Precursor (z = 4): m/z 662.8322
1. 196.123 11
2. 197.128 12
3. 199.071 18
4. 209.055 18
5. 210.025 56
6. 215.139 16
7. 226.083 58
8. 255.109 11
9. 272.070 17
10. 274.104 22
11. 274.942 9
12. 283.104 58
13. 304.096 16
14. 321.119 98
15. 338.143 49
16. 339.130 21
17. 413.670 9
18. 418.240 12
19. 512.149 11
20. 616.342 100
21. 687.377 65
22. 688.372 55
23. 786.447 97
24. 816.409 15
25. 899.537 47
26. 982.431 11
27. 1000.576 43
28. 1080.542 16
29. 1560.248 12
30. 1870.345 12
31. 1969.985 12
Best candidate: ENGMDASVEDRPPLHTLVAPTTAAR
Match probability: 0.90
Modified residues: none
Elemental formula: C111H182N34O39S
Calculated mass: 2647.3024 Da
Cleavages seen: 6 of 24
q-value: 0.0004
Source protein: Uncharacterized protein (LtaPh_1503300, A0A640KHI2)
Precursor neutral mass: 2647.300 Da
Residues the ladder does not order: E1-H15, P20-T21, T22-R25
Explained peaks:
y4	418.240
y6	616.342
y7	687.377
y8	786.447
y9	899.537
y10	1000.576
b2-H2O	226.083
b3-H2O	283.104
internal TL-H2O	197.128
internal TL	215.139
internal DAS	274.104
internal GMD	304.096

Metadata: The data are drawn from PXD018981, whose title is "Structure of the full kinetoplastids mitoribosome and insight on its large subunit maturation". The study covers Leishmania tarentolae and Trypanosoma cruzi cruzi. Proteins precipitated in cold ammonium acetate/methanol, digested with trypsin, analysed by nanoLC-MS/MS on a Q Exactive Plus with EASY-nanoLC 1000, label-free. Proteins were cut into peptides with trypsin. Peptides were fragmented with HCD.